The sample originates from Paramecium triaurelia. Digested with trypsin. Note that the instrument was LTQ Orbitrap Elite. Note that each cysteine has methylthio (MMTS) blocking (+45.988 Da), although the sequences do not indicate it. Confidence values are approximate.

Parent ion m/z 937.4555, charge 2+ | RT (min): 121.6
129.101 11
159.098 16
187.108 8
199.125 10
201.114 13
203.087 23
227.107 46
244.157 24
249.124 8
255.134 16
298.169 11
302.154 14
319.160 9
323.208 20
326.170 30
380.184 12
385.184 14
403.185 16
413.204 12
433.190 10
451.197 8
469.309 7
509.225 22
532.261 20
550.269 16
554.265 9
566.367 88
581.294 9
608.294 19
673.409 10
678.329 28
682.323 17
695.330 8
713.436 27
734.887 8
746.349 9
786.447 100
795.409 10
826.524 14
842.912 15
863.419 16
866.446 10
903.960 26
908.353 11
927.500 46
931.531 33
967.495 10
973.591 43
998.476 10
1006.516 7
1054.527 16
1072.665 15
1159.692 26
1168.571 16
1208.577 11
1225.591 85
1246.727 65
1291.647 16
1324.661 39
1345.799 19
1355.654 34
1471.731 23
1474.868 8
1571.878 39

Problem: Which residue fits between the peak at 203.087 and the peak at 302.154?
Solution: Gap of 99.067 observed, consistent with residue mass 99.068 for valine (V).

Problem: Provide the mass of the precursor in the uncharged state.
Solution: The calculation (m/z − 1.00728) × 2 returns 1872.896 Da.

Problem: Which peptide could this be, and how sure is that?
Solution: MAVTFVGNSTAIQEMFK (strong, 90%)

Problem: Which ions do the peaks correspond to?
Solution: {"554.265": "y4", "682.323": "y5", "795.409": "y6", "866.446": "y7", "967.495": "y8", "1054.527": "y9", "1168.571": "y10", "1225.591": "y11", "1324.661": "y12", "1471.731": "y13", "203.087": "b2", "302.154": "b3", "550.269": "b5", "129.101": "y1-H2O", "532.261": "b5-H2O"}

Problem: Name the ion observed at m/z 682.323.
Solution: You are looking at y5 at m/z 682.323, which corresponds to the last 5 residues (QEMFK), charge 1+.

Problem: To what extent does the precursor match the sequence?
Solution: The deviation from the calculated m/z of 937.4630 is -8.0 ppm.

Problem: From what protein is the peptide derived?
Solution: Tubulin beta chain (POCTA_138.1.T1010017, A0A8S1YPB3, Paramecium octaurelia), residues 363 to 379 (shared; other genes: 1).